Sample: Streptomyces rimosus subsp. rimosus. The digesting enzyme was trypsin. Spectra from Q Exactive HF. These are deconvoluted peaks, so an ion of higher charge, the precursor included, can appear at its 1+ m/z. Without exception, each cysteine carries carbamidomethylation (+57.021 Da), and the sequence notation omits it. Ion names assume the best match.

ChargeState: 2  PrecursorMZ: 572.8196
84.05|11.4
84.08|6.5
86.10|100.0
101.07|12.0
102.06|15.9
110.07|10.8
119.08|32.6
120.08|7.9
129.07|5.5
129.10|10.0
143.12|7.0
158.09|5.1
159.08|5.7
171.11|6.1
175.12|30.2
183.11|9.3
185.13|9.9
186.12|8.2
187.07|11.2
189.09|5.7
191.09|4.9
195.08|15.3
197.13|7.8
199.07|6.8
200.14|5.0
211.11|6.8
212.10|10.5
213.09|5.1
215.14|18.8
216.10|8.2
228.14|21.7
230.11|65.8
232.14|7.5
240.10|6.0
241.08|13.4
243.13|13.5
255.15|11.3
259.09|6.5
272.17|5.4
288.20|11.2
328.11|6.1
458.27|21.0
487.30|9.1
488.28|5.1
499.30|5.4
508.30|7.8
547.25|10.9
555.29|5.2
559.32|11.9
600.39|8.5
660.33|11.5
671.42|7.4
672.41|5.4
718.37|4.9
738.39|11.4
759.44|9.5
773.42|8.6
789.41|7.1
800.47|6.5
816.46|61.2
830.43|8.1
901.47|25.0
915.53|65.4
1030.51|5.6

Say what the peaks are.
86.10 (L/I immonium), 230.11 (b(2)), 915.53 (y(9)), 816.46 (y(8)), 175.12 (y(1)), 228.14 (internal QV), 458.27 (y(9)²⁺), 215.14 (internal EL-CO), 102.06 (E immonium), 243.13 (internal EL), 101.07 (Q immonium), 559.32 (y(5)), 84.05 (E-H2O immonium), 288.20 (y(2)), 212.10 (b(2)-H2O), 185.13 (internal LA), 759.44 (y(7)), 672.41 (y(6)), 213.09 (b(2)-NH3), 158.09 (y(1)-NH3), 488.28 (y(4)), 200.14 (internal QV-CO)

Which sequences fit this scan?
TQVGSLAAELR
Certainty: 0.99